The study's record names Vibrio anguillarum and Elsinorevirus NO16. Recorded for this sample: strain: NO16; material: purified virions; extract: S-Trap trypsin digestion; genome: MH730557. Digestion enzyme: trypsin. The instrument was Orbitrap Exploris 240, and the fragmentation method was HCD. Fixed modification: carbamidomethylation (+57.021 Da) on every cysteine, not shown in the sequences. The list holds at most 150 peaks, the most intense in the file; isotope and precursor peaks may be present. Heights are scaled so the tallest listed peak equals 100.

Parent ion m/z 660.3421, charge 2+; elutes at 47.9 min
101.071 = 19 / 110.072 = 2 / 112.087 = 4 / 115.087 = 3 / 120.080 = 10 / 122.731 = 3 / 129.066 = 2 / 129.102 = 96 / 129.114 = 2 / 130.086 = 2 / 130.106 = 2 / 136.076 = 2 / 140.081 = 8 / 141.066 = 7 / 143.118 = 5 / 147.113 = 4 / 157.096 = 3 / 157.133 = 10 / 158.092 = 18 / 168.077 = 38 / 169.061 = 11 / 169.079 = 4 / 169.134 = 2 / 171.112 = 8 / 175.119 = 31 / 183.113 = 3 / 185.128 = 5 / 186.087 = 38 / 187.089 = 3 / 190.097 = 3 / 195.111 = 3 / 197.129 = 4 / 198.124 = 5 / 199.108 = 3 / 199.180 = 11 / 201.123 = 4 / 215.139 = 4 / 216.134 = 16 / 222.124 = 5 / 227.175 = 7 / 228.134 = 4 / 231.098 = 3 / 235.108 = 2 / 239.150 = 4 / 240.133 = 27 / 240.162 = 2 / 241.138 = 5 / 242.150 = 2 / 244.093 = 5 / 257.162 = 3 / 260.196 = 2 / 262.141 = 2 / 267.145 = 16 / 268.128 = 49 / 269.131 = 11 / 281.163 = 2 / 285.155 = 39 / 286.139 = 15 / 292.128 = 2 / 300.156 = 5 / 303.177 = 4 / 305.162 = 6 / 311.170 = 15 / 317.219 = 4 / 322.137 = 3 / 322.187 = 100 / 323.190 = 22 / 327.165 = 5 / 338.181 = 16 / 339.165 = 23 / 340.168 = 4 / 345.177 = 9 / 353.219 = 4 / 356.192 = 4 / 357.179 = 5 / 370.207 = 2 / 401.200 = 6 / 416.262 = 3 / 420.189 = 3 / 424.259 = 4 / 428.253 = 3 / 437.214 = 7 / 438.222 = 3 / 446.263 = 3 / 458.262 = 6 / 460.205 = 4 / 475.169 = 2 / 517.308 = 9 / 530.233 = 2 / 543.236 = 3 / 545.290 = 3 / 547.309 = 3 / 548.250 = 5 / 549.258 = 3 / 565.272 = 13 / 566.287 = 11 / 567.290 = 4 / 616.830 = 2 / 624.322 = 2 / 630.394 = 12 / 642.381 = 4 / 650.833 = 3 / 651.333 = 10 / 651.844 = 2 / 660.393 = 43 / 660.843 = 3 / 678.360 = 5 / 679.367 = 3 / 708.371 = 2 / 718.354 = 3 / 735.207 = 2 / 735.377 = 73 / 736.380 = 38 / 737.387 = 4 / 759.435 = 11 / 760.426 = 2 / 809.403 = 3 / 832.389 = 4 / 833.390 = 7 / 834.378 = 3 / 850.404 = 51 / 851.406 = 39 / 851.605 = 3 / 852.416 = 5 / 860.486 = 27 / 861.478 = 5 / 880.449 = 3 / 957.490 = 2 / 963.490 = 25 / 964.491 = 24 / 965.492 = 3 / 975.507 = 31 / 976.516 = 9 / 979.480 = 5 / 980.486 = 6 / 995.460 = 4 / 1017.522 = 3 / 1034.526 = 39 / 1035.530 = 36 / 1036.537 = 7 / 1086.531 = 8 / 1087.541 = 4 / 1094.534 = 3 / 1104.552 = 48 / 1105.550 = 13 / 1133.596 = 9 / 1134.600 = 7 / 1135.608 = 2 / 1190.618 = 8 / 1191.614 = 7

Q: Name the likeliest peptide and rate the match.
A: SKEDTEITIQR (confidence 0.99)

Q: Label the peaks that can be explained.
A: 1104.552 (y9+), 175.119 (y1+), 975.507 (y8+), 860.486 (y7+), 101.071 (imm. Q), 158.092 (y1-NH3+), 216.134 (b2+), 1105.550 (y9+ iso1), 630.394 (y5+), 759.435 (y6+), 651.333 (precursor-H2O++), 517.308 (y4+), 976.516 (y8+ iso1), 345.177 (b3+), 1086.531 (y9-H2O+), 198.124 (b2-H2O+), 327.165 (b3-H2O+), 112.087 (imm. R-NH3), 1087.541 (y9-H2O+ iso1), 460.205 (b4+), 303.177 (y2+), 199.108 (b2-NH3+), 416.262 (y3+), 1017.522 (b9+), 543.236 (b5-H2O+), 129.114 (imm. R), 616.830 (y10++), 475.169 (internal EDTE), 957.490 (y8-H2O+)

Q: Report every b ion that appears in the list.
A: b2, b3, b4 and b9.

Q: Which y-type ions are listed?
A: y1, y2, y3, y4, y5, y6, y7, y8, y9 and y10.

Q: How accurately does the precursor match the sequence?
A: The theoretical m/z is 660.3437, which gives an error of -2.4 ppm.